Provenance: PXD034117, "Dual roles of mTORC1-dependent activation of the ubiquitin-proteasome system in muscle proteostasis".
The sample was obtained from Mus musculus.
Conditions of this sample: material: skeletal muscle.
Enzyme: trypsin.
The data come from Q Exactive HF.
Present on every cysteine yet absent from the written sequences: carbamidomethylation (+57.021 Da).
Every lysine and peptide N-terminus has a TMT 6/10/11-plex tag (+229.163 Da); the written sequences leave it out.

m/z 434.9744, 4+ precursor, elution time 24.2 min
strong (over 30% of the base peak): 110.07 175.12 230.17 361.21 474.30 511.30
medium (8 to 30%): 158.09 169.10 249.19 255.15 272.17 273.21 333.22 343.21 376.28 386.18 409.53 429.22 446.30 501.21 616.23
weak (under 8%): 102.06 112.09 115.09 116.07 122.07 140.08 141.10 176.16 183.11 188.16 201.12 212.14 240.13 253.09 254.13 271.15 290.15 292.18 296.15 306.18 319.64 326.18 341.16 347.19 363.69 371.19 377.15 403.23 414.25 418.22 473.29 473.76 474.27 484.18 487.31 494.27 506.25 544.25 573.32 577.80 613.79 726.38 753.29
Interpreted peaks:
y1: 175.12
y2: 272.17
y3: 343.21
y4: 414.25
y5: 511.30
y9^2: 506.25
b1: 361.21
b2: 474.30
b3^2: 306.18
b4: 726.38
b4^2: 363.69
b7^3: 371.19
b8^2: 613.79
b8^3: 409.53
y1-NH3: 158.09
y2-NH3: 255.15
y3-NH3: 326.18
y5-NH3: 494.27
a1: 333.22
a2: 446.30
internal PA-CO: 141.10
internal PA: 169.10
internal PAA: 240.13
internal HD: 253.09
internal NR: 271.15
internal DNR: 386.18
internal DNRD: 501.21
imm. H: 110.07
imm. R-NH3: 112.09
intact tag: 230.17
Candidates, best first:
1. MLHDNRDDPAAPR, probability 0.99
Modifications: only the fixed ones | Formula: C69[13C]4H118N23[15N]O23S | Calculated mass: 1735.8627 Da | Precursor error: +3.3 ppm | Matched intensity: 75% | Cleavages seen: 10 of 12 | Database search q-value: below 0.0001 | Measured neutral mass: 1735.868 Da | Stretches of unproven order: N5-D7